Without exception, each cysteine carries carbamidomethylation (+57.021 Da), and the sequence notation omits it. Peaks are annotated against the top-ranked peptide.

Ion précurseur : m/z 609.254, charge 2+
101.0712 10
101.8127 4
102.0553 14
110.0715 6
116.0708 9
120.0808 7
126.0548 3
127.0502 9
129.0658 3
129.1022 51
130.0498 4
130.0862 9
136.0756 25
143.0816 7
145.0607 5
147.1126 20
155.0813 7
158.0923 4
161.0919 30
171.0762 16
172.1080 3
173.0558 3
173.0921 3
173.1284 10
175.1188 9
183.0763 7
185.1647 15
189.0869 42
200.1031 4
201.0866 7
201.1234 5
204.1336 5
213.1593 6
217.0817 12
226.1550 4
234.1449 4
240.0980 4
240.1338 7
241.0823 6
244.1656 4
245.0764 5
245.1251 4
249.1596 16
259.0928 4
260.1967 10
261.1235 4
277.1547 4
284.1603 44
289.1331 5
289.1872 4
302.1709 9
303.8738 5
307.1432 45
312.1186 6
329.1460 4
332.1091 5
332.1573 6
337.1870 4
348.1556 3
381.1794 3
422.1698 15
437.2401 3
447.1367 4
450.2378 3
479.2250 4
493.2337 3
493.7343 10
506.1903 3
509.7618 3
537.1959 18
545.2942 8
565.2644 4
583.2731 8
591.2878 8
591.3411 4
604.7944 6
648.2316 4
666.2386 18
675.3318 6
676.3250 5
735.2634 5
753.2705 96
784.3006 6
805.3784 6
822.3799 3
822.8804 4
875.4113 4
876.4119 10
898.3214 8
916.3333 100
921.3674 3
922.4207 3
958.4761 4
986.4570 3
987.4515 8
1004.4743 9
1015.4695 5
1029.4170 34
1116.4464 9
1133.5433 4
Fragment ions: 147.1126 [y1], 307.1432 [y2], 422.1698 [y3], 537.1959 [y4], 666.2386 [y5], 753.2705 [y6], 916.3333 [y7], 1029.4170 [y8], 1116.4464 [y9], 189.0869 [b2], 302.1709 [b3], 129.1022 [y1-H2O], 130.0862 [y1-NH3], 289.1331 [y2-H2O], 648.2316 [y5-H2O], 735.2634 [y6-H2O], 898.3214 [y7-H2O], 171.0762 [b2-H2O], 284.1603 [b3-H2O], 161.0919 [a2], 173.1284 [internal SL-CO], 201.1234 [internal SL], 217.0817 [internal SE], 245.0764 [internal ED], 249.1596 [internal LY-CO], 277.1547 [internal LY], 332.1091 [internal SED], 447.1367 [internal SEDD], 102.0553 [Imm-E], 136.0756 [Imm-Y]
Putative peptide: TSLYSEDDCK - 99%
Chemical formula: C49H76N12O22S | Theoretical neutral mass: 1216.4918 Da | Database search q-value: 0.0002 | Observed mass: 1216.493 Da

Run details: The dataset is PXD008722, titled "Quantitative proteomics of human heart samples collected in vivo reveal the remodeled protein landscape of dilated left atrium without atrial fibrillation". The sample under study is from Homo sapiens. Conditions of this sample: material: right atrium biopsy; clinical group: mitral valve regurgitation; fraction: 5. Protein digestion was performed with trypsin. Data were collected with HCD fragmentation on Q Exactive.